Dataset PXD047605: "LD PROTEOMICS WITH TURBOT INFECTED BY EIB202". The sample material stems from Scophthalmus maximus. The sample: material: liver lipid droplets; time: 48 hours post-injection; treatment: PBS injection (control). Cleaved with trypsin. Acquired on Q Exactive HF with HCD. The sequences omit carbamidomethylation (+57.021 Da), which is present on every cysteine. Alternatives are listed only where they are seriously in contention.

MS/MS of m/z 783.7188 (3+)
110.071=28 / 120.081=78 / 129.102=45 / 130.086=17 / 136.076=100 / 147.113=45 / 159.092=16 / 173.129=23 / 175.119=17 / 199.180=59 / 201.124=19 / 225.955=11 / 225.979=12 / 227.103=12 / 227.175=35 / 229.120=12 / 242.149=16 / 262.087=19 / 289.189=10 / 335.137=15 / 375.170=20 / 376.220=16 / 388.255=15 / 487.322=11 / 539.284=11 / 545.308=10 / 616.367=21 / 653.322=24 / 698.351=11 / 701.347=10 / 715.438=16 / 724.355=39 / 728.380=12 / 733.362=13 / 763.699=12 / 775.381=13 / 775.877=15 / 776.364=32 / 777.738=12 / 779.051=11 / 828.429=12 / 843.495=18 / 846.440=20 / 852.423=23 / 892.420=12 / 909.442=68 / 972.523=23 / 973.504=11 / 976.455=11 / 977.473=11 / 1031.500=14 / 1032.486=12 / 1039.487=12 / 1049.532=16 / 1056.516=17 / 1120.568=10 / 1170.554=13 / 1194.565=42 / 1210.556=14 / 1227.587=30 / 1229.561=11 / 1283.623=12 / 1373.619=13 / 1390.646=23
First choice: IIMTTSAAGIYGNFGQANYSAAK (confidence 0.90)
Mods: none
Monoisotopic mass: 2348.1471 Da
Error: -5.3 ppm
Intensity explained: 58%
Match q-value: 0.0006
From protein: Peroxisomal multifunctional enzyme type 2 (hsd17b4, A0A2U9BSZ8)
Residues: 144-166
Order not shown by the fragments: M3-G9
Annotated peaks:
110.071=28 (unassigned) / 120.081=78 (imm(F)) / 129.102=45 (y1-H2O+) / 130.086=17 (y1-NH3+) / 136.076=100 (imm(Y)) / 147.113=45 (y1+) / 159.092=16 (unassigned) / 173.129=23 (unassigned) / 175.119=17 (unassigned) / 199.180=59 (a2+) / 201.124=19 (y2-NH3+) / 225.955=11 (unassigned) / 225.979=12 (unassigned) / 227.103=12 (unassigned) / 227.175=35 (b2+) / 229.120=12 (unassigned) / 242.149=16 (int AGI) / 262.087=19 (unassigned) / 289.189=10 (y3+) / 335.137=15 (int YGN) / 375.170=20 (unassigned) / 376.220=16 (y4+) / 388.255=15 (unassigned) / 487.322=11 (unassigned) / 539.284=11 (y5+) / 545.308=10 (unassigned) / 616.367=21 (unassigned) / 653.322=24 (y6+) / 698.351=11 (unassigned) / 701.347=10 (unassigned) / 715.438=16 (unassigned) / 724.355=39 (y7+) / 728.380=12 (unassigned) / 733.362=13 (unassigned) / 763.699=12 (unassigned) / 775.381=13 (unassigned) / 775.877=15 (unassigned) / 776.364=32 (unassigned) / 777.738=12 (unassigned) / 779.051=11 (unassigned) / 828.429=12 (b9-H2O+) / 843.495=18 (unassigned) / 846.440=20 (b9+) / 852.423=23 (y8+) / 892.420=12 (y9-NH3+) / 909.442=68 (y9+) / 972.523=23 (unassigned) / 973.504=11 (unassigned) / 976.455=11 (unassigned) / 977.473=11 (unassigned) / 1031.500=14 (unassigned) / 1032.486=12 (unassigned) / 1039.487=12 (y10-NH3+) / 1049.532=16 (unassigned) / 1056.516=17 (y10+) / 1120.568=10 (unassigned) / 1170.554=13 (y11+) / 1194.565=42 (unassigned) / 1210.556=14 (y12-NH3+) / 1227.587=30 (y12+) / 1229.561=11 (unassigned) / 1283.623=12 (unassigned) / 1373.619=13 (y13-NH3+) / 1390.646=23 (y13+)
Likely co-fragmented peptide: ESALTNEEMGSDLEQVEVLQK (3+, m/z 783.71): y3+ 388.255, y4+ 487.322, y5+ 616.367, y6+ 715.438, y7+ 843.495